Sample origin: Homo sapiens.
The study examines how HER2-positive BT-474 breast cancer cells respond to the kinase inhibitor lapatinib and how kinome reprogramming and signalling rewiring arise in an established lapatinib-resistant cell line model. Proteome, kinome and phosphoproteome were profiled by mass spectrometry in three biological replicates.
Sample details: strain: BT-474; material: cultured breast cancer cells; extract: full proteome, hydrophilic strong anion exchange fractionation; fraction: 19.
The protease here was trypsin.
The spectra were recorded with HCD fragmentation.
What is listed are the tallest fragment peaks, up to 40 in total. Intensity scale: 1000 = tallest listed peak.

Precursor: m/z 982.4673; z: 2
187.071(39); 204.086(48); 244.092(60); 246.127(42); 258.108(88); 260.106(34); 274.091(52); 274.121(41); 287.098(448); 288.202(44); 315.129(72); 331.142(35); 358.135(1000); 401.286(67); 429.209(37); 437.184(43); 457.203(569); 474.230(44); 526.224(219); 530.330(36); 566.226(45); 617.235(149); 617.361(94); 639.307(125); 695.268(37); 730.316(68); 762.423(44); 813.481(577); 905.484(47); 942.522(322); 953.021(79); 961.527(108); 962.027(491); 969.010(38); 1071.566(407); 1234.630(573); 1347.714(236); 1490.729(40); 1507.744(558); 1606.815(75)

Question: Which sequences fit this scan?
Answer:
  [Carbamyl]-GGEAVC[Carbamidomethyl]LYEEPVSELLR (confidence 0.90)

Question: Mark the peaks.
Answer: 187.071 = int. GE, 246.127 = int. C[Carbamidomethyl]L-CO, 258.108 = int. GEA, 260.106 = int. VC[Carbamidomethyl], 274.121 = int. C[Carbamidomethyl]L, 287.098 = b(3), 288.202 = y(2), 331.142 = int. AVC[Carbamidomethyl], 358.135 = b(4), 401.286 = y(3), 429.209 = a(5), 437.184 = int. C[Carbamidomethyl]LY, 457.203 = b(5), 530.330 = y(4), 566.226 = int. C[Carbamidomethyl]LYE, 617.235 = b(6), 617.361 = y(5), 730.316 = b(7), 813.481 = y(7), 942.522 = y(8), 1071.566 = y(9), 1234.630 = y(10), 1347.714 = y(11), 1490.729 = y(12)-NH3, 1507.744 = y(12), 1606.815 = y(13)

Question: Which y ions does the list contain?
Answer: y2, y3, y4, y5, y7, y8, y9, y10, y11, y12 and y13.